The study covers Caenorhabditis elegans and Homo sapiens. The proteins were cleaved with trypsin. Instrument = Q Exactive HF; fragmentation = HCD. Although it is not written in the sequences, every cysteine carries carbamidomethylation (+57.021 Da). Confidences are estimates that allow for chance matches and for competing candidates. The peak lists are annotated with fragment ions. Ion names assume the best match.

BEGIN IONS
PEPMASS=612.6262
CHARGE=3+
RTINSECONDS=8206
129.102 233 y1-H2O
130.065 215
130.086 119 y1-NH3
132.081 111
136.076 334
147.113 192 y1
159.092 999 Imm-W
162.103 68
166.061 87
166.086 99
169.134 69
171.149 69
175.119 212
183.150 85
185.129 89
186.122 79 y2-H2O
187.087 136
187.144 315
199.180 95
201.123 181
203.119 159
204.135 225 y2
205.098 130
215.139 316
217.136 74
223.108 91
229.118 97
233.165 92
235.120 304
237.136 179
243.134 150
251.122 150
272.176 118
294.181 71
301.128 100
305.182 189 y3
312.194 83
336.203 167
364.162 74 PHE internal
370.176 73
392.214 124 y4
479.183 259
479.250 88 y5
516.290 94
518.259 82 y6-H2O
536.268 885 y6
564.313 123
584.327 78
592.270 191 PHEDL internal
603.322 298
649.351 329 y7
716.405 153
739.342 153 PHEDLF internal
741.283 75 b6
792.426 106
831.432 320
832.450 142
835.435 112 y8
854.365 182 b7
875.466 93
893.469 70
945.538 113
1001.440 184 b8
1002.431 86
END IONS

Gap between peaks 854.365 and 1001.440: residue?
The observed gap, 147.075, agrees with the residue mass of phenylalanine (F), 147.068.

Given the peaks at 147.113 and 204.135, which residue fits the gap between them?
The observed gap, 57.022, agrees with the residue mass of glycine (G), 57.021.

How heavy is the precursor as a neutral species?
In daltons, 1834.857, from (m/z − 1.00728) × 3.

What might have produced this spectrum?
FDPHEDLFWIGSSTGK (prob. 99%)
Another precursor seems to contribute: VHVIDLDTIDISNLNR, charge 3, m/z 613.00; its peaks: 175.119: y1; 237.136: b2; 336.203: b3; 516.290: y4; 564.313: b5; 603.322: y5; 716.405: y6; 792.426: b7; 831.432: y7; 893.469: b8